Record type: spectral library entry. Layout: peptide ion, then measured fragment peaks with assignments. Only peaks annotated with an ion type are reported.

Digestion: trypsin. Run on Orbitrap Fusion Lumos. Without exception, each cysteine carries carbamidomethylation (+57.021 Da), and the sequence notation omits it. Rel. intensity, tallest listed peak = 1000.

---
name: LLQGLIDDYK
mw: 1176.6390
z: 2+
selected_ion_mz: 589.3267
msms:
- mass: 101.071
  int: 278
  label: "immonium Q"
- mass: 129.102
  int: 133
  label: "y1-H2O"
- mass: 136.076
  int: 151
  label: "immonium Y"
- mass: 147.113
  int: 121
  label: "y1"
- mass: 199.180
  int: 1000
  label: "a2"
- mass: 227.175
  int: 294
  label: "b2"
- mass: 242.149
  int: 92
  label: "internal LQ"
- mass: 299.171
  int: 129
  label: "internal LQG"
- mass: 310.175
  int: 692
  label: "y2"
- mass: 344.144
  int: 183
  label: "internal IDD"
- mass: 395.227
  int: 84
  label: "b4-NH3"
- mass: 412.254
  int: 59
  label: "b4"
- mass: 540.228
  int: 530
  label: "y4"
- mass: 653.312
  int: 422
  label: "y5"
- mass: 766.395
  int: 171
  label: "y6"
- mass: 823.417
  int: 964
  label: "y7"
- mass: 933.465
  int: 542
  label: "y8-H2O"
- mass: 934.451
  int: 823
  label: "y8-NH3"
- mass: 951.475
  int: 393
  label: "y8"
- mass: 1064.559
  int: 165
  label: "y9"
ID confidence: almost certain